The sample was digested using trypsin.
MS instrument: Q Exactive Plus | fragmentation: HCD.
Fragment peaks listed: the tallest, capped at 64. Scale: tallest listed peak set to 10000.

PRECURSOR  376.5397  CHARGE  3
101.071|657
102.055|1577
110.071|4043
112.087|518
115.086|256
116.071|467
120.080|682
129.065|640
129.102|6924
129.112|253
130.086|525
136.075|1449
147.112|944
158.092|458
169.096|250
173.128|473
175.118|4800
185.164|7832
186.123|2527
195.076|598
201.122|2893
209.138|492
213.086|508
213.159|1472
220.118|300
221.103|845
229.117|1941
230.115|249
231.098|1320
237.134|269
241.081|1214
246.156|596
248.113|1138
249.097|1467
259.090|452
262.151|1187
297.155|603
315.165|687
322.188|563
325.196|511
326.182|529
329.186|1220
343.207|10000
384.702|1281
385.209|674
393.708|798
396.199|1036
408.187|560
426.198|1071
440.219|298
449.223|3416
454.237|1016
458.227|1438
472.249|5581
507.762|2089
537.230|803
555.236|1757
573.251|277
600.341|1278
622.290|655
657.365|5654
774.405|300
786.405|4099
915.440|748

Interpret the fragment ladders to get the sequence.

The precursor m/z of 376.5397 at charge 3+ translates to a neutral mass of 1126.597 Da.

y series, read from the C-terminus, starting from water plus a proton (19.018):
y1 175.118: +156.100 = R
y2 246.156: +71.038 = A
y3 343.207: +97.051 = P
y4 472.249: +129.042 = E
y5 600.341: +128.092 = K
y6 657.365: +57.024 = G
y7 786.405: +129.040 = E
y8 915.440: +129.035 = E
Intact peptide (MH+) less the final y ion: 212.16 = a gap that could be L/I + V

These steps get as far as [212.16]EEGKEPAR, leaving the gaps open.

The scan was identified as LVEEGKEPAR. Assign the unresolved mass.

212.16 = LV (calculated 212.152)
Total: 1126.598 Da calculated, 1126.597 Da from the precursor.

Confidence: confident
Marked peaks:
- y(1), 175.118
- y(2), 246.156
- y(3), 343.207
- y(4), 472.249
- y(5), 600.341
- y(6), 657.365
- y(6)++, 329.186
- y(7), 786.405
- y(7)++, 393.708
- y(8), 915.440
- y(8)++, 458.227
- y(9)++, 507.762
- b(2), 213.159
- y(1)-NH3, 158.092
- y(3)-H2O, 325.196
- y(3)-NH3, 326.182
- y(4)-H2O, 454.237
- y(7)-H2O++, 384.702
- y(8)-H2O++, 449.223
- a(2), 185.164
- int(PA), 169.096
- int(GK), 186.123
- int(VE-CO), 201.122
- int(VE), 229.117
- int(EE-CO), 231.098
- int(EE-H2O), 241.081
- int(EE), 259.090
- int(EGK-H2O), 297.155
- int(EGK), 315.165
- immonium E, 102.055
- immonium R-NH3, 112.087
- immonium R, 129.112